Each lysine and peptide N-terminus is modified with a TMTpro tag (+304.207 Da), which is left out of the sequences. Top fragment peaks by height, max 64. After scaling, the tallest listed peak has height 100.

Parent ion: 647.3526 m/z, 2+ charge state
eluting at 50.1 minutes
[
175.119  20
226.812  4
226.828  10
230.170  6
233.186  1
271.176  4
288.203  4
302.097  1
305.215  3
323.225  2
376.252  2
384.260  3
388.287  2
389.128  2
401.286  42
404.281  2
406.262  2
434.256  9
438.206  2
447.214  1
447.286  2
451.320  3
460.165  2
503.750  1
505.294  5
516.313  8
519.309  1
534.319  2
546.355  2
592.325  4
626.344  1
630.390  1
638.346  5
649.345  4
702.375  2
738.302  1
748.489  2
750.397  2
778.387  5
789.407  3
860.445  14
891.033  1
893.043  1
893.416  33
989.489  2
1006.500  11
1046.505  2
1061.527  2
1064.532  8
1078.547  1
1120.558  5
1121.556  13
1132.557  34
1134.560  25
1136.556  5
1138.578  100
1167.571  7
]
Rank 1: EASGEDLLR, firm, 99%
Modifications: only the fixed ones | Theoretical neutral mass: 1292.6897 Da | Precursor mass error: +0.7 ppm | Intensity explained: 42% | Bond coverage: 8 of 8 | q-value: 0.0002 | Observed mass: 1292.691 Da
Explained peaks:
[
175.119  20 "y1"
226.812  4 "unassigned"
226.828  10 "unassigned"
230.170  6 "unassigned"
233.186  1 "unassigned"
271.176  4 "y2-NH3"
288.203  4 "y2"
302.097  1 "int(GED)"
305.215  3 "cleaved tag"
323.225  2 "unassigned"
376.252  2 "unassigned"
384.260  3 "y3-NH3"
388.287  2 "unassigned"
389.128  2 "int(SGED)"
401.286  42 "y3"
404.281  2 "unassigned"
406.262  2 "a1"
434.256  9 "b1"
438.206  2 "unassigned"
447.214  1 "unassigned"
447.286  2 "unassigned"
451.320  3 "unassigned"
460.165  2 "unassigned"
503.750  1 "unassigned"
505.294  5 "b2"
516.313  8 "y4"
519.309  1 "unassigned"
534.319  2 "unassigned"
546.355  2 "unassigned"
592.325  4 "b3"
626.344  1 "unassigned"
630.390  1 "unassigned"
638.346  5 "precursor-H2O++"
649.345  4 "b4"
702.375  2 "y6"
738.302  1 "unassigned"
748.489  2 "unassigned"
750.397  2 "a5"
778.387  5 "b5"
789.407  3 "y7"
860.445  14 "y8"
891.033  1 "unassigned"
893.043  1 "unassigned"
893.416  33 "b6"
989.489  2 "unassigned"
1006.500  11 "b7"
1046.505  2 "unassigned"
1061.527  2 "unassigned"
1064.532  8 "unassigned"
1078.547  1 "unassigned"
1120.558  5 "unassigned"
1121.556  13 "unassigned"
1132.557  34 "unassigned"
1134.560  25 "unassigned"
1136.556  5 "unassigned"
1138.578  100 "unassigned"
1167.571  7 "unassigned"
]

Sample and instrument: The peptides result from digestion with trypsin. Source instrument: Orbitrap Fusion Lumos.